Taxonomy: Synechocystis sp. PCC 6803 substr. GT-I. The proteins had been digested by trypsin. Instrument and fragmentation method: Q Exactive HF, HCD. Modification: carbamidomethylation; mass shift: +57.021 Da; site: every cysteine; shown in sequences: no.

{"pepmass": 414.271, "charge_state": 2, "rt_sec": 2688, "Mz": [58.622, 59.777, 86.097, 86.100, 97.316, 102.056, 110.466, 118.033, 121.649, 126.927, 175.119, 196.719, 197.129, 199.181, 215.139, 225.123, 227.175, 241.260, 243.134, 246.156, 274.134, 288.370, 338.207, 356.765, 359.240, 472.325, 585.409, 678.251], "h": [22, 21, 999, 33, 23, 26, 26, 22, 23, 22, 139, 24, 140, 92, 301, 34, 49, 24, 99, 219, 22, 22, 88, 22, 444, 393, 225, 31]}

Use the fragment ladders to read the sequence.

At charge 2+, a precursor m/z of 414.271 gives a neutral mass of 826.527 Da.

The y series goes from the C-terminus, and its starting value is water plus a proton (19.018):
y1 175.119: +156.101 = R
y2 246.156: +71.037 = A
y3 359.240: +113.084 = L/I
y4 472.325: +113.085 = L/I
y5 585.409: +113.084 = L/I
How far from the last y ion to MH+? 242.13 = a gap, perhaps E + L/I, or K + N

Partial sequence: {242.13}LLLAR. Each L may be isoleucine.

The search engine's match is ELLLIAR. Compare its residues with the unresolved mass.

242.13 Da is EL, whose residues add up to 242.127.
The peptide's calculated mass is 826.528 Da.

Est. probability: 99%
Annotation:
| m/z | ion |
|---|---|
| 86.097 | L/I immonium |
| 359.240 | y3 |
| 472.325 | y4 |
| 215.139 | a2 |
| 585.409 | y5 |
| 246.156 | y2 |
| 175.119 | y1 |
| 243.134 | b2 |
| 199.181 | int(LL-CO) |
| 338.207 | b3-H2O |
| 227.175 | int(LL) |
| 225.123 | b2-H2O |
| 102.056 | a1 |